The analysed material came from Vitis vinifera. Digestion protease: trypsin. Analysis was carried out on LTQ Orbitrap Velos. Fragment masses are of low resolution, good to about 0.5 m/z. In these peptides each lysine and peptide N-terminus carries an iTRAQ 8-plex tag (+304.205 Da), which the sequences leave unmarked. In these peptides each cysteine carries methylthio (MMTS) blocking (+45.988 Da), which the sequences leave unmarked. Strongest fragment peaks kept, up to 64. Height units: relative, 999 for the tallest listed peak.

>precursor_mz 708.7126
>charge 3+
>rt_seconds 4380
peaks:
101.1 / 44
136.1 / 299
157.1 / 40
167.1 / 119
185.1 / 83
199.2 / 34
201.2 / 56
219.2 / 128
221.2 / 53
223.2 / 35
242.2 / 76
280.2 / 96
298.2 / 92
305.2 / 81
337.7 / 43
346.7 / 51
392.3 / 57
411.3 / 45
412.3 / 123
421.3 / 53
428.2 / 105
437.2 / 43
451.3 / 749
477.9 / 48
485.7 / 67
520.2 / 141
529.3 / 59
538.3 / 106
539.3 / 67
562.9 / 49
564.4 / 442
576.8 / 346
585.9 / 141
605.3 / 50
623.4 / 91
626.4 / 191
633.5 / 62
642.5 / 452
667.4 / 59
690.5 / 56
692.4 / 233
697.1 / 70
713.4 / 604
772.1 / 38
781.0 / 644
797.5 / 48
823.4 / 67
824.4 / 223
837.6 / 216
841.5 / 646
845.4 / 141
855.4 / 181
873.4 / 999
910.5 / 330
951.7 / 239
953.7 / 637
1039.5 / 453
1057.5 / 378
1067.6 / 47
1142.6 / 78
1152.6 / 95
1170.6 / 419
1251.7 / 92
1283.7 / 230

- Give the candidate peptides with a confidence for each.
  SSGSSYPSLLQCLK
Confidence in the match: almost certain
Could also be: n/a

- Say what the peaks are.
  136.1,imm Y
392.3,b1
421.3,y4²⁺
437.2,b6²⁺
451.3,y1
477.9,y5²⁺
485.7,b7²⁺
520.2,b8-H2O²⁺
529.3,b8²⁺
564.4,y2
576.8,b9-H2O²⁺
585.9,b9²⁺
605.3,b4-H2O
623.4,b4
626.4,y8²⁺
633.5,b10-H2O²⁺
642.5,b10²⁺
692.4,b5-H2O
713.4,y3
772.1,b12-H2O²⁺
781.0,b12²⁺
824.4,y4-NH3
837.6,b13²⁺
841.5,y4
845.4,a6
855.4,b6-H2O
873.4,b6
1039.5,b8-H2O
1057.5,b8
1067.6,y6
1152.6,b9-H2O
1170.6,b9
1251.7,y8
1283.7,b10

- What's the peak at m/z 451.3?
  The signal at m/z 451.3 is annotated y1: the last residue (K), charge 1+.